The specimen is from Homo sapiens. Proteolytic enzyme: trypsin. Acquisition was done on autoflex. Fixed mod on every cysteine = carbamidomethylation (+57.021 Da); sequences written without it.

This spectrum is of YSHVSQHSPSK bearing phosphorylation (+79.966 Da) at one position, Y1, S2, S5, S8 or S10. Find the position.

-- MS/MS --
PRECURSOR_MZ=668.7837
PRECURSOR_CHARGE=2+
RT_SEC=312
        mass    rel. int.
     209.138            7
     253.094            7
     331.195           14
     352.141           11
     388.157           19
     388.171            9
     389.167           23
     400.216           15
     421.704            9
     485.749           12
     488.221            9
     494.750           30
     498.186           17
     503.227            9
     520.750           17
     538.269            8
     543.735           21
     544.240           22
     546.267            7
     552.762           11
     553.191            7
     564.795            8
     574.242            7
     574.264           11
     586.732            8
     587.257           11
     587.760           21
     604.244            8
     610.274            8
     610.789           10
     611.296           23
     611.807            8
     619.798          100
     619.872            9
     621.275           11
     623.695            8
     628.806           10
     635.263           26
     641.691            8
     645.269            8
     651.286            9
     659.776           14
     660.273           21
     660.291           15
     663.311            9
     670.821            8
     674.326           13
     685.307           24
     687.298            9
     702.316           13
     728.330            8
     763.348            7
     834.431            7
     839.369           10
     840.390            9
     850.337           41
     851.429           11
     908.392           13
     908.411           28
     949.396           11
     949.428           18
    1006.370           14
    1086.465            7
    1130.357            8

Position of the modification: S8. Written out: YSHVSQHS(ph)PSK. Compatible with y3 at 331.195 and b8 at 1006.370: S8. Not compatible: S10. A modification at S8 accounts for y4 at 498.186, y5 at 635.263 and b6 at 702.316, whereas one at S5 does not. Compatible with y9++ at 543.735, y5 at 635.263 and y7 at 850.337: S8. Not compatible: S2.

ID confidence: 99%
Ions assigned:
| m/z | ion |
|---|---|
| 331.195 | y3 |
| 498.186 | y4 |
| 635.263 | y5 |
| 850.337 | y7 |
| 949.428 | y8 |
| 1086.465 | y9 |
| 543.735 | y9++ |
| 587.257 | y10++ |
| 388.157 | b3 |
| 574.264 | b5 |
| 702.316 | b6 |
| 839.369 | b7 |
| 1006.370 | b8 |
| 400.216 | y4-H3PO4 |
| 851.429 | y8-H3PO4 |
| 494.750 | y9-H3PO4++ |
| 538.269 | y10-H3PO4++ |
| 908.392 | b8-H3PO4 |
| 503.227 | b9-H3PO4++ |
| 586.732 | b10-H2O++ |
| 546.267 | a5 |
| 619.798 | precursor-H3PO4++ |
| 659.776 | precursor-H2O++ |
| 660.273 | precursor-NH3++ |
| 544.240 | y9++ 13C |